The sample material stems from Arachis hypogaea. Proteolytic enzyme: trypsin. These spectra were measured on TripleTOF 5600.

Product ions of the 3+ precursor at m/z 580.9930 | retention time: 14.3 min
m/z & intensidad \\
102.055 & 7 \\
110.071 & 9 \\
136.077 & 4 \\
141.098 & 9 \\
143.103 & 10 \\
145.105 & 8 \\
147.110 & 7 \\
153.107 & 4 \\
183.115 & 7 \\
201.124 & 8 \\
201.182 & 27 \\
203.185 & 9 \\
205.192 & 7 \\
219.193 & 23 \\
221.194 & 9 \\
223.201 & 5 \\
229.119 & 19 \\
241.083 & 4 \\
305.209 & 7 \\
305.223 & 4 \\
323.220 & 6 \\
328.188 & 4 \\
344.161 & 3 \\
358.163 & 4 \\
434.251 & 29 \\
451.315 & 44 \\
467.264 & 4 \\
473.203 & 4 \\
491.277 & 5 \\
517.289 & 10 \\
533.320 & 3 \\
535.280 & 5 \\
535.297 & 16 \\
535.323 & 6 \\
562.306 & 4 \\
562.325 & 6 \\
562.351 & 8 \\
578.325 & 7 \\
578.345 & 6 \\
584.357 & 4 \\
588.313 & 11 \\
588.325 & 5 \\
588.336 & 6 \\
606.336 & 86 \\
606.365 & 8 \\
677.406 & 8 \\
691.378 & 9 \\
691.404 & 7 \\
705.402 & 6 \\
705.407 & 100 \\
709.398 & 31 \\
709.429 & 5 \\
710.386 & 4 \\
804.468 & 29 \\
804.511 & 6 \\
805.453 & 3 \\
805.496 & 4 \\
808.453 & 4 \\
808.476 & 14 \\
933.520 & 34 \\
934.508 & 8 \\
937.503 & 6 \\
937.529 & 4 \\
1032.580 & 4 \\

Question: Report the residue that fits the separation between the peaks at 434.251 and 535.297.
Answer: The residue matching the gap of 101.046 is threonine (T), residue mass 101.048.

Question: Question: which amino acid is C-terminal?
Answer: Lysine [K].

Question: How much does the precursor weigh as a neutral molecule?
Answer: 1739.957 Da, which is the difference m/z − 1.00728 multiplied by 3.

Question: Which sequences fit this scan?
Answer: [iTRAQ8plex]-ETAVVEVEEK[iTRAQ8plex]
Certainty: 99%
Could also be: -

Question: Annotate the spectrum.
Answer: 451.315 y1; 709.398 y3; 808.476 y4; 937.503 y5; 434.251 b1; 535.297 b2; 606.336 b3; 705.407 b4; 804.468 b5; 933.520 b6; 1032.580 b7; 562.351 y2-H2O; 691.378 y3-H2O; 517.289 b2-H2O; 588.325 b3-H2O; 578.345 a3; 677.406 a4; 229.119 int. VE; 102.055 imm(E); 305.209 tag ion

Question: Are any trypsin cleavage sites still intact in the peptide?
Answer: No site was missed.